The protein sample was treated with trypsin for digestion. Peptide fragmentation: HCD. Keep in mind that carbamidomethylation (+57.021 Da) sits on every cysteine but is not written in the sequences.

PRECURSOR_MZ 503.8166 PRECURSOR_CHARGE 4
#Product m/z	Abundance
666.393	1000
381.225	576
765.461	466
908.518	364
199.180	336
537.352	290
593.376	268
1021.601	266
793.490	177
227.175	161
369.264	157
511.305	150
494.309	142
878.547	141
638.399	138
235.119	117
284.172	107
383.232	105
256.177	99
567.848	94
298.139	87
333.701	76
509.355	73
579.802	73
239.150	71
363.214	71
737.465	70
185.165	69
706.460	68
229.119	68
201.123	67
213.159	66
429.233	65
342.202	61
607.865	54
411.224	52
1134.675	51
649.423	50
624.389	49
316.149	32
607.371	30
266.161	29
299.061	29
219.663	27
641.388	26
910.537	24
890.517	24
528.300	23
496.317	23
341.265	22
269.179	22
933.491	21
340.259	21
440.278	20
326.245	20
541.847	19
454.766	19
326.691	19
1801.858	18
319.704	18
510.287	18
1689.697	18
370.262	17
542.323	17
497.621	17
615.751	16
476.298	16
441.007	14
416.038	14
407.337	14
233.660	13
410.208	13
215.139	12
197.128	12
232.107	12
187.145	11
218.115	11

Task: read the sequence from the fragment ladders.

Precursor: m/z 503.8166; charge: 4+; neutral mass: 2011.237 Da.

y ladder, starting at 19.018 for water plus a proton, read from the C-terminus:
y2 284.172: +265.154 = perhaps H + K (order unknown)
y3 381.225: +97.053 = P
y4 494.309: +113.084 = L/I
y5 593.376: +99.067 = V
y6 706.460: +113.084 = L/I
y7 793.490: +87.030 = S
y8 908.518: +115.028 = possibly D
y9 1021.601: +113.083 = L/I
y10 1134.675: +113.074 = L/I
From the last y ion to the whole peptide (MH+): 877.57 = an unassigned stretch

b ladder as read from the N-terminus, with a proton (1.007) as the base:
b2 256.177: +255.170 = perhaps R + V (order unknown)
b3 369.264: +113.087 = L/I
b5 537.352: +168.088 = perhaps A + P (order unknown)
b6 666.393: +129.041 = E
b7 765.461: +99.068 = V
b8 878.547: +113.086 = L/I

Sequence with mass gaps: [255.170]L[168.088]EVLLL[115.028]SLVLP[265.154]. Read L as L or I.

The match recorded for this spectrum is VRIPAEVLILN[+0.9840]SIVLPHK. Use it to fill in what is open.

255.170 = VR (calculated 255.170)
168.088 = PA (calculated 168.090)
115.028 = N[+0.9840] (calculated 115.027)
265.154 = HK (calculated 265.154)
Total: 2011.219 Da calculated, 2011.237 Da from the precursor.

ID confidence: confident, 99%
What each peak is:
internal VL-28: 185.17
internal LI-28: 199.18
internal SI: 201.12
internal VL: 213.16
internal LI: 227.18
internal EV: 229.12
b4^2: 233.66
internal PH: 235.12
b2-17: 239.15
b2: 256.18
y2-18: 266.16
b5^2: 269.18
y2: 284.17
internal PAE: 298.14
internal LN[+0.9840]S: 316.15
internal VLI: 326.25
b6^2: 333.70
internal LIL: 340.26
a3: 341.27
internal EVL: 342.20
y3-18: 363.21
b3: 369.26
y3: 381.23
b7^2: 383.23
internal IPAE: 411.22
internal ILN[+0.9840]S: 429.23
y8^2: 454.77
y4-18: 476.30
y4: 494.31
b9^2: 496.32
a5: 509.36
y9^2: 511.31
b5: 537.35
y10^2: 567.85
y5: 593.38
y11^2: 624.39
a6: 638.40
b6: 666.39
y6: 706.46
a7: 737.47
b7: 765.46
y7: 793.49
b8: 878.55
y8-18: 890.52
y8: 908.52
y9: 1021.60
y10: 1134.68